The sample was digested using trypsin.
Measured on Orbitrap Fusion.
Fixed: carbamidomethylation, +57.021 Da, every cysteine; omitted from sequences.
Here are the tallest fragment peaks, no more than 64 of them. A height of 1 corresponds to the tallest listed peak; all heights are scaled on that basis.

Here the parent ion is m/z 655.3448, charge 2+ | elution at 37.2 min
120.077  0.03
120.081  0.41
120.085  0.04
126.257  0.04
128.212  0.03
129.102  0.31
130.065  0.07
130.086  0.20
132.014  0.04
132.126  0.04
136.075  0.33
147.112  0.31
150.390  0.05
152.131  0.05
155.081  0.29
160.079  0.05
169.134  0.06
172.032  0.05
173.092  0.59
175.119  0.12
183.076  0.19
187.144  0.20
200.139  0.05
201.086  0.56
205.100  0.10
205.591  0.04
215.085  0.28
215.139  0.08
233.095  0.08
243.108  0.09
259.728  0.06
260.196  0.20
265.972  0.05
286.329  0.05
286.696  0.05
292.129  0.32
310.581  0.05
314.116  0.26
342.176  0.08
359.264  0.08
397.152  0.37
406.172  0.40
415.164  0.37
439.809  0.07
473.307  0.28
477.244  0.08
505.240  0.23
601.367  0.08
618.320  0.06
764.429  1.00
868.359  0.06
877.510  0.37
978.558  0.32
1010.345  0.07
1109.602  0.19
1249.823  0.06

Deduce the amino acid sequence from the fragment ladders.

The uncharged mass of the precursor at m/z 655.3448 (2+) is 1308.675 Da.

y-ion ladder, read starting at the C-terminus, from H2O plus a proton (19.018):
y1 147.112: +128.094 = K
y2 260.196: +113.084 = L/I
y3 359.264: +99.068 = V
y4 473.307: +114.043 = N
y5 601.367: +128.060 = Q
y6 764.429: +163.062 = Y
y7 877.510: +113.081 = L/I
y8 978.558: +101.048 = T
y9 1109.602: +131.044 = M
Last y ion to MH+: 200.08 = a gap consistent with A + E

Reading, N- to C-terminus: <200.08>MTLYQNVLK (unresolved stretches are given as masses). L is written for L/I.

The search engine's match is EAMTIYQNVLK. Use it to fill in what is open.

200.08 Da is EA, whose residues add up to 200.080.
Whole peptide: calculated 1308.675 Da, measured 1308.675.

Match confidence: confident
Annotated peaks:
- y1-18, 129.102
- y1-17, 130.086
- immonium Y, 136.075
- y1, 147.112
- a2, 173.092
- b2-18, 183.076
- internal TI-28, 187.144
- b2, 201.086
- internal MT-28, 205.100
- internal MT-18, 215.085
- internal TI, 215.139
- internal MT, 233.095
- internal QN, 243.108
- y2, 260.196
- internal YQ, 292.129
- b3-18, 314.116
- internal QNV, 342.176
- y3, 359.264
- internal YQN, 406.172
- b4-18, 415.164
- y4, 473.307
- internal YQNV, 505.240
- y5, 601.367
- y6, 764.429
- y7, 877.510
- y8, 978.558
- y9, 1109.602